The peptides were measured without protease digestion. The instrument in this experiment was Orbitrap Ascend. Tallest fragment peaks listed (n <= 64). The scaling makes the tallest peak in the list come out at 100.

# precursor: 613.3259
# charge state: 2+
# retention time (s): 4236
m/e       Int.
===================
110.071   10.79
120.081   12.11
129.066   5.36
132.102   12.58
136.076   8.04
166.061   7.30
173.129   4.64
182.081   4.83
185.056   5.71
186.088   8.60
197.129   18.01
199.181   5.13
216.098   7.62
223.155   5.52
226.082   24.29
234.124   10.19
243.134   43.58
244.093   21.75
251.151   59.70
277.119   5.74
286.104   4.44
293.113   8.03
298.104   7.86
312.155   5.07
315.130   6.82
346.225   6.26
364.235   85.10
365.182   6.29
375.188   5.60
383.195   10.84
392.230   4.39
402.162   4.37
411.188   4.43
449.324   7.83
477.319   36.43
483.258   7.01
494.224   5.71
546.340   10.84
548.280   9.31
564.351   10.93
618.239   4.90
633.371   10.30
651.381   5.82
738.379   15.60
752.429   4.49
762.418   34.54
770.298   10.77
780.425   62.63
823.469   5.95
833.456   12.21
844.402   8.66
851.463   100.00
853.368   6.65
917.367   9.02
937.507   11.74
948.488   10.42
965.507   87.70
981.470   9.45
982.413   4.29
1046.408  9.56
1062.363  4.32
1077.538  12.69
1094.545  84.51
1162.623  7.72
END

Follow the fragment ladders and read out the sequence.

Precursor at m/z 613.3259 and 2+, hence neutral mass 1224.637 Da.

For the b series, read from the N-terminus and start from a proton (1.007):
b2 251.151: +250.144 = possibly H + L/I
b3 364.235: +113.084 = L/I
b4 477.319: +113.084 = L/I
b5 564.351: +87.032 = S
b6 651.381: +87.030 = S
b7 780.425: +129.044 = E
b8 851.463: +71.038 = A
b9 965.507: +114.044 = N
b10 1094.545: +129.038 = E
What remains between the final b ion and the whole peptide (MH+, less water)? 113.09 = L/I

These steps get as far as (250.144 Da)LLSSEANEL, leaving the gaps open. Each L may be isoleucine.

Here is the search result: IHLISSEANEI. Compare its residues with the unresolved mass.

250.144 Da is IH, whose residues add up to 250.143.
Calculated mass 1224.635 Da; observed 1224.637 Da.

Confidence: almost certain
Interpreted peaks: {"imm(H)": 110.071, "y1": 132.102, "internal-AN": 186.088, "internal-NE-CO": 216.098, "a2": 223.155, "internal-NE-H2O": 226.082, "y2-H2O": 243.134, "internal-NE": 244.093, "b2": 251.151, "internal-EAN": 315.130, "b3-H2O": 346.225, "b3": 364.235, "y3": 375.188, "internal-SEAN": 402.162, "a4": 449.324, "b4": 477.319, "b9 2+": 483.258, "b5-H2O": 546.340, "b5": 564.351, "b6-H2O": 633.371, "b6": 651.381, "a7": 752.429, "b7-H2O": 762.418, "b7": 780.425, "a8": 823.469, "b8-H2O": 833.456, "y8-H2O": 844.402, "b8": 851.463, "a9": 937.507, "b9-NH3": 948.488, "b9": 965.507, "b10": 1094.545}